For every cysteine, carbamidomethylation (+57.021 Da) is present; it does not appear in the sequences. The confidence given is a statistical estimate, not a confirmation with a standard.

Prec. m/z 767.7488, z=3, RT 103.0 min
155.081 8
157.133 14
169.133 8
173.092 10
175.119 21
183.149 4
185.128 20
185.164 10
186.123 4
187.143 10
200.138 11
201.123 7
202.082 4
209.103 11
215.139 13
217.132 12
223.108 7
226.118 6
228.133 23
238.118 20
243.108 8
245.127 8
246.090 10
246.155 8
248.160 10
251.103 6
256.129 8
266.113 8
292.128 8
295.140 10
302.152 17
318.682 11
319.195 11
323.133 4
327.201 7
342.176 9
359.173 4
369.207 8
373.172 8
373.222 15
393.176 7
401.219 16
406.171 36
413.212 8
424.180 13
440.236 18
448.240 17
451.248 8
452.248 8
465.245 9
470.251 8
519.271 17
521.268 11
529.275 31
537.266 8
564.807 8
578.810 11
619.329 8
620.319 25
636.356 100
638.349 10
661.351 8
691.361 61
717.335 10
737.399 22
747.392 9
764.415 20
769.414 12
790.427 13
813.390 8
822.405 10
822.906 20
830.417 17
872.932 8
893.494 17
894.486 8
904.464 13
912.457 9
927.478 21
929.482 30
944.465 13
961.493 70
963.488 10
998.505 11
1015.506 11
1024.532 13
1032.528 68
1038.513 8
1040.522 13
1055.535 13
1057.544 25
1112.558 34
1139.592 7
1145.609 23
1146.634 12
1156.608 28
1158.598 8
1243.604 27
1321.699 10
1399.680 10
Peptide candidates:
* IKQQSNMVQVIAGNVATAEATK | very high, 99%
Modifications: none
Calculated monoisotopic mass: 2300.2158 Da
Precursor error: +3.8 ppm
Share of listed intensity explained: 40%
Cleavages seen: 14 of 21
From protein: Inosine-5'-monophosphate dehydrogenase (guaB, Q5LRT5)
Residues: 261-282
Organism: Ruegeria pomeroyi
Precursor neutral mass: 2300.225 Da
Order not fixed by the main ion series: I1-M7, T21-K22
Peak identities: int(AGN) 243.108, y2+ 248.160, y6-NH3++ 302.152, y3+ 319.195, int(VQV) 327.201, int(AGNV) 342.176, int(MVQ) 359.173, int(ATAE) 373.172, y4+ 448.240, b8++ 465.245, y5+ 519.271, b9++ 529.275, b10++ 578.810, y6+ 620.319, y7+ 691.361, b14-H2O++ 747.392, y8+ 790.427, b7-NH3+ 813.390, b7+ 830.417, y9+ 904.464, b8-NH3+ 912.457, b8+ 929.482, y10-NH3+ 944.465, y10+ 961.493, y11-NH3+ 1015.506, y11+ 1032.528, b9-NH3+ 1040.522, b9+ 1057.544, b10-NH3+ 1139.592, y12+ 1145.609, b10+ 1156.608
Likely interfering peptide: EGPGTLTPFGVMGGAYQPVGHAR, charge 3, m/z 767.04; its peaks: y1+ 175.119, y2+ 246.155, y4+ 440.236, y6+ 636.356, y7+ 764.415, y8+ 927.478, y10+ 1055.535, y11+ 1112.558, y14+ 1399.680

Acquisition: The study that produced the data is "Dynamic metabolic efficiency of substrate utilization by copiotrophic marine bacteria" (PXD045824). Species in the dataset: Alteromonas macleodii and Ruegeria pomeroyi DSS-3. Conditions of this sample: strain: DSS-3; material: cells; medium: acetate. The sample was digested using trypsin. Spectra were acquired on Orbitrap Fusion.